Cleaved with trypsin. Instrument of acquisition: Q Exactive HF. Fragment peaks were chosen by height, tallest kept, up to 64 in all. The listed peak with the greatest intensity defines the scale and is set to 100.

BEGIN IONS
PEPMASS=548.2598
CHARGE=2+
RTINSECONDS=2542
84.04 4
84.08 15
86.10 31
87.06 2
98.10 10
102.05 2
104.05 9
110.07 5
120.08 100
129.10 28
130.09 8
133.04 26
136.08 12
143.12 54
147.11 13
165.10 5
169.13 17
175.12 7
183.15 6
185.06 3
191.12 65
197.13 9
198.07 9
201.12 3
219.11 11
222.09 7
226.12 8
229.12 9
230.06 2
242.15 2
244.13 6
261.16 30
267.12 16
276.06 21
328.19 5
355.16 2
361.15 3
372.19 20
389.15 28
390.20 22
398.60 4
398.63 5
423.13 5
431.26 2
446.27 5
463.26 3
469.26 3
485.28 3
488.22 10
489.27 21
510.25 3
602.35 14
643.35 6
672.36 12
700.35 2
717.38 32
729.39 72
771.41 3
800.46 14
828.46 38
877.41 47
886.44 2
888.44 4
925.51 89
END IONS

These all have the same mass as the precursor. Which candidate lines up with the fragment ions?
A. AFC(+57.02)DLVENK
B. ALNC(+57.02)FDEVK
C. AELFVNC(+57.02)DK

Answer: A
Compare the matched b and y ions: 8 for A, 1 for B and 1 for C.

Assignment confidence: 0.99
Peak annotations: 84.04 is imm(E-H2O), 84.08 is imm(K-NH3), 86.10 is imm(L/I), 87.06 is imm(N), 102.05 is imm(E), 120.08 is imm(F), 129.10 is y1-H2O, 130.09 is y1-NH3, 133.04 is imm(C(cam)), 147.11 is y1, 191.12 is a2, 201.12 is internal-DL-CO, 219.11 is b2, 229.12 is internal-DL, 244.13 is y2-NH3, 261.16 is y2, 276.06 is internal-C(+57.02)D, 328.19 is internal-DLV, 372.19 is y3-H2O, 389.15 is internal-C(+57.02)DL, 390.20 is y3, 423.13 is internal-FC(+57.02)D, 488.22 is internal-C(+57.02)DLV, 489.27 is y4, 602.35 is y5, 700.35 is y6-NH3, 717.38 is y6, 877.41 is y7